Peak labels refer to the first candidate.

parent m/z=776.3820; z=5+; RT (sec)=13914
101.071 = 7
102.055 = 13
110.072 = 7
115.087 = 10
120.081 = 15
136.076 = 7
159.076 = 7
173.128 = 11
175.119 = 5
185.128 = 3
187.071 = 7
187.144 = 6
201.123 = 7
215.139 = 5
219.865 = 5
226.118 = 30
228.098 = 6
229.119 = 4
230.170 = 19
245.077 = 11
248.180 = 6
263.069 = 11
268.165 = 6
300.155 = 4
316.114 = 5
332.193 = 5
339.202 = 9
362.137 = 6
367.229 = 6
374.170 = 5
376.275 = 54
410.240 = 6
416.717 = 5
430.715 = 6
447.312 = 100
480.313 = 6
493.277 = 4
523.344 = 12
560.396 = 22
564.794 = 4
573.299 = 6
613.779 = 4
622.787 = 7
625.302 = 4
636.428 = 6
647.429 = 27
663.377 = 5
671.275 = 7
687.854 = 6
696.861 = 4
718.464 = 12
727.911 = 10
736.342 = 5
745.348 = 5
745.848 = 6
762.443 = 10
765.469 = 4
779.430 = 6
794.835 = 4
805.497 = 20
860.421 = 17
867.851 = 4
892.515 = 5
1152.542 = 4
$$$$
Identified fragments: 376.28 [y1 +K[TMT6plex]], 447.31 [y2 +A], 560.40 [y3 +L], 647.43 [y4 +S], 718.46 [y5 +A], 805.50 [y6 +S], 367.23 [b1 +[TMT6plex]-H], 480.31 [b2 +L], 860.42 [b5 +S[Phospho]NV], 430.72 [b5++], 867.85 [b13++], 663.38 [b4-H3PO4], 332.19 [b4-H3PO4++], 762.44 [b5-H3PO4], 671.28 [b10-H2O++], 745.35 [b12-H3PO4++], 159.08 [int. TG], 173.13 [int. SI-CO], 185.13 [int. LA], 187.07 [int. AD], 187.14 [int. TL-CO], 201.12 [int. SI], 215.14 [int. TL], 226.12 [int. PQ], 229.12 [int. ID], 245.08 [int. DE], 263.07 [int. DM[Oxidation]], 300.16 [int. LAD], 316.11 [int. ADE], 339.20 [int. PQL], 362.14 [int. DM[Oxidation]V], 410.24 [int. PQLA], 101.07 [Q immonium], 102.06 [E immonium], 110.07 [H immonium], 230.17 [intact tag], 745.85 [b12-H3PO4++ M+1]
Proposed peptide: [TMT6plex]-HLS[Phospho]NVSS[Phospho]TGSIDM[Oxidation]VDSPQLATLADEVSASLAK[TMT6plex] - doubtful, 30%; else [TMT6plex]-HLS[Phospho]NVSSTGS[Phospho]IDM[Oxidation]VDSPQLATLADEVSASLAK[TMT6plex] - doubtful, 25%; else [TMT6plex]-HLS[Phospho]NVS[Phospho]STGSIDM[Oxidation]VDSPQLATLADEVSASLAK[TMT6plex] - doubtful, 20%; else [TMT6plex]-HLS[Phospho]NVSST[Phospho]GSIDM[Oxidation]VDSPQLATLADEVSASLAK[TMT6plex] - doubtful, 10%
Neutral mass: 3876.874 Da

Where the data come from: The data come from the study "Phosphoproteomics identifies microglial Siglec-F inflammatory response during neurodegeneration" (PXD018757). Taxon: Mus musculus. Sample conditions: method: TMT labelled, phosphopeptide enrichment, LC-MS/MS. The digesting enzyme was trypsin. The peptide ions were fragmented by HCD.